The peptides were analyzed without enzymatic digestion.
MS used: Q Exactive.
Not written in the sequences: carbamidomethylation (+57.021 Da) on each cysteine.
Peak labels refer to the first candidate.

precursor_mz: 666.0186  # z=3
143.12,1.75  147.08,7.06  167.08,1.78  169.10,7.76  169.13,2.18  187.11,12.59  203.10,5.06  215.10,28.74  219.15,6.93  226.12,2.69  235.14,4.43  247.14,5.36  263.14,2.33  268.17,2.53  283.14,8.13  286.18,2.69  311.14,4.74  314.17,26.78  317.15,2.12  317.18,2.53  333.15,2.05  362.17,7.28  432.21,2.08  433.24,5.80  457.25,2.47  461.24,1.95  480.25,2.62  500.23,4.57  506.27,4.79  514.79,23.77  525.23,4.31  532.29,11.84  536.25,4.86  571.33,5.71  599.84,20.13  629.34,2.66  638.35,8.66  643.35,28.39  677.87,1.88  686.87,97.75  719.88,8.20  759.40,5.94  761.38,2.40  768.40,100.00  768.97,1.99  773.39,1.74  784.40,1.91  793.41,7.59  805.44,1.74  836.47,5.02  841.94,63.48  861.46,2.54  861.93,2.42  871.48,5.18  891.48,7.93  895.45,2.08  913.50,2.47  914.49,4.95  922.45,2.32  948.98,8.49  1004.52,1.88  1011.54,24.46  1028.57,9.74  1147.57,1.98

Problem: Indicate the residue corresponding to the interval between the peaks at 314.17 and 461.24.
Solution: The gap amounts to 147.07; the matching residue is phenylalanine (F) at residue mass 147.07.

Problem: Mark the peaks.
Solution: 532.29 y(4), 1028.57 y(9), 514.79 y(9)(2+), 571.33 y(10)(2+), 599.84 y(11)(2+), 643.35 y(12)(2+), 686.87 y(13)(2+), 768.40 y(14)(2+), 841.94 y(15)(2+), 891.48 y(16)(2+), 948.98 y(17)(2+), 215.10 b(2), 314.17 b(3), 461.24 b(4), 913.50 y(8)-H2O, 914.49 y(8)-NH3, 457.25 y(8)-H2O(2+), 1011.54 y(9)-NH3, 506.27 y(9)-NH3(2+), 677.87 y(13)-H2O(2+), 759.40 y(14)-H2O(2+), 187.11 a(2), 286.18 a(3), 433.24 a(4), 169.10 PA internal, 219.15 VF-CO internal, 247.14 VF internal, 268.17 GIP internal, 283.14 FY-CO internal, 311.14 FY internal, 362.17 DVF internal, 525.23 DVFY internal

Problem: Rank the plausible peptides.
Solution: VDVFYSSGIPATARPYRP, 99%

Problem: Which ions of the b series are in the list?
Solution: b2, b3 and b4.

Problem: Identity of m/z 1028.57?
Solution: The m/z 1028.57 peak is y(9), meaning the last 9 residues (PATARPYRP), charge 1+.